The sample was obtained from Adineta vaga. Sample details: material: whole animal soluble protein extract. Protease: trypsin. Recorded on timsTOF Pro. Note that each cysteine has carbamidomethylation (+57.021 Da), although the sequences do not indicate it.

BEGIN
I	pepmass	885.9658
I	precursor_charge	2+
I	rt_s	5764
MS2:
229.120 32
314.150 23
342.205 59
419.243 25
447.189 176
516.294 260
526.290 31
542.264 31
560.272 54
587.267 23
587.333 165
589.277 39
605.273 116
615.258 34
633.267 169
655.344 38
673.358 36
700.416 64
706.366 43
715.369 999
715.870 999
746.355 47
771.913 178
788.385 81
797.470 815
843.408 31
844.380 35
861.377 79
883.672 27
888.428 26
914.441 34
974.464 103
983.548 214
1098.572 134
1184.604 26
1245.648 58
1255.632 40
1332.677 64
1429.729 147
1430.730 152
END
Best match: LDIPSFDWPIAPFPR
Reliability: 0.65
Close rivals: IDIPSFDWPIAPFPR, 0.35
Mass alone cannot separate the I and L versions.
Observed mass: 1769.917 Da
Peak identities, taking the likeliest candidate: 419.243 is y(3), 516.294 is y(4), 587.333 is y(5), 700.416 is y(6), 797.470 is y(7), 983.548 is y(8), 1098.572 is y(9), 1245.648 is y(10), 1332.677 is y(11), 1429.729 is y(12), 715.369 is y(12)^2, 771.913 is y(13)^2, 229.120 is b(2), 342.205 is b(3), 526.290 is b(5), 673.358 is b(6), 788.385 is b(7), 974.464 is b(8), 1184.604 is b(10), 1255.632 is b(11), 706.366 is y(12)-H2O^2, 655.344 is b(6)-H2O, 447.189 is internal PSFD, 633.267 is internal PSFDW, 715.870 is y(12)^2 isotope, 1430.730 is y(12) isotope